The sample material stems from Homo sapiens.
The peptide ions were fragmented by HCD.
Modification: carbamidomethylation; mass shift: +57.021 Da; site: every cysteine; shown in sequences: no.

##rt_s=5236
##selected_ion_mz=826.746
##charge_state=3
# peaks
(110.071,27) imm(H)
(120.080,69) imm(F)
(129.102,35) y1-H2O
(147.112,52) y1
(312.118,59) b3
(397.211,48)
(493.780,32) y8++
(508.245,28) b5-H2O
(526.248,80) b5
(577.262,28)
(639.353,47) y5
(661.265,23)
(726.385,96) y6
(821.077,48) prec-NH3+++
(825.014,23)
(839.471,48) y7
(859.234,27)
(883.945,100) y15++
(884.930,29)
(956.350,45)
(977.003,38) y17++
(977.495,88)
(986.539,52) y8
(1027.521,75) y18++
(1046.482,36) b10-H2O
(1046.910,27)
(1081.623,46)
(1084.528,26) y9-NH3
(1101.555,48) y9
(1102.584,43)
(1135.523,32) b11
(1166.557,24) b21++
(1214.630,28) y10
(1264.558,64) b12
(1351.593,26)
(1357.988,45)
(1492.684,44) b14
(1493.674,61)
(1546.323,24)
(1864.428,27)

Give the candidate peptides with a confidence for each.
* [Gln->pyro-Glu]-QAELTSVHSQAELDFLSHNLQK (99%)

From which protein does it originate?
C-type mannose receptor 2 (MRC2, Q9UBG0), residues 857 to 878.

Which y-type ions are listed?
y1, y5, y6, y7, y8, y9, y10, y15, y17 and y18.

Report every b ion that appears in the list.
b3, b5, b11, b12, b14 and b21.

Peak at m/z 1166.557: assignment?
m/z 1166.557: b21++, the first 21 residues (QAELTSVHSQAELDFLSHNLQ), charge 2+.